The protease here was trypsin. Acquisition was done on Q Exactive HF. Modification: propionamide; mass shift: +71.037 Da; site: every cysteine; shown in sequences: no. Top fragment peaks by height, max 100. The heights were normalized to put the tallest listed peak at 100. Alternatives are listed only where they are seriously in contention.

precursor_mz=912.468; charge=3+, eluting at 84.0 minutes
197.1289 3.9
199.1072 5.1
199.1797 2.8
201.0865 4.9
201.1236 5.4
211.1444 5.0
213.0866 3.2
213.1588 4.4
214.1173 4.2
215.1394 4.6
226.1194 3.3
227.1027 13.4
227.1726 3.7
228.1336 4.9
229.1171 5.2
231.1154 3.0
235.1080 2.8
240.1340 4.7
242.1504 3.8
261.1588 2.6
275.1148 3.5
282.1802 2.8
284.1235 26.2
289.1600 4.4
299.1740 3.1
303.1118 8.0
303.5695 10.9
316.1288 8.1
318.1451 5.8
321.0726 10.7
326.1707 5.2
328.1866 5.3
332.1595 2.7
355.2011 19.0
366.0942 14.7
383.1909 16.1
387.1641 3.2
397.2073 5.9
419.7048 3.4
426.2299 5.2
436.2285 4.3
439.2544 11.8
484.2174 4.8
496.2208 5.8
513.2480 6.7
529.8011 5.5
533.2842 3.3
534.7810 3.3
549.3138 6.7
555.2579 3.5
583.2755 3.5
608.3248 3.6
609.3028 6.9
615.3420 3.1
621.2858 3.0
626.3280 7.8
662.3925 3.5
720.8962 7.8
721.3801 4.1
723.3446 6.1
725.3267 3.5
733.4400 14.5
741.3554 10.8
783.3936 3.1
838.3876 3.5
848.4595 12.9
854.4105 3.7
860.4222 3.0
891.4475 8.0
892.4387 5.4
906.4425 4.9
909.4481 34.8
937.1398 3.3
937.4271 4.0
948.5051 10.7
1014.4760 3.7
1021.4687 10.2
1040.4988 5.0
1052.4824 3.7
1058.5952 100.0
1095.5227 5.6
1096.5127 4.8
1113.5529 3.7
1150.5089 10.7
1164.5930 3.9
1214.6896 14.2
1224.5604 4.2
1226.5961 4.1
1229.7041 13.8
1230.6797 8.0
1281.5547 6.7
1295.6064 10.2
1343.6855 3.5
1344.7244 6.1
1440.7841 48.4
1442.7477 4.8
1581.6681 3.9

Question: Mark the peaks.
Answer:
ion	m/z
internal-VP	197.1289
internal-PE-CO	199.1072
internal-II-CO	199.1797
internal-EA	201.0865
internal-ID-CO	201.1236
internal-PI	211.1444
internal-DP	213.0866
internal-PE	227.1027
internal-II	227.1726
internal-ID	229.1171
internal-IF	261.1588
a2	275.1148
internal-DPA	284.1235
y3	289.1600
b2	303.1118
internal-WE	316.1288
internal-IDP	326.1707
internal-PEGV	383.1909
internal-AWE	387.1641
internal-IDPA	397.2073
y4	436.2285
internal-PIID	439.2544
internal-PAWE	484.2174
b4-NH3	496.2208
b4	513.2480
y10²⁺	529.8011
y5	549.3138
internal-PAWEA	555.2579
b5-H2O	608.3248
b5-NH3	609.3028
b5	626.3280
y6	662.3925
y14²⁺	720.8962
b6-H2O	723.3446
y7	733.4400
b6	741.3554
y8	848.4595
b8-H2O	891.4475
b8	909.4481
y10	1058.5952
b9	1095.5227
y12	1214.6896
b10	1224.5604
b11	1295.6064
y14	1440.7841

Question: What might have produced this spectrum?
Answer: QCPIIDPAWEAPEGVPIDAIIFGGR, almost certain, 99%
Probably mixed in: STFLGDWYSVNWMEDSDVEDLTK, 3+, precursor 913.07. Ions: b6 621.2858, y8 906.4425, y9 1021.4687, y10 1150.5089, y11 1281.5547, y13 1581.6681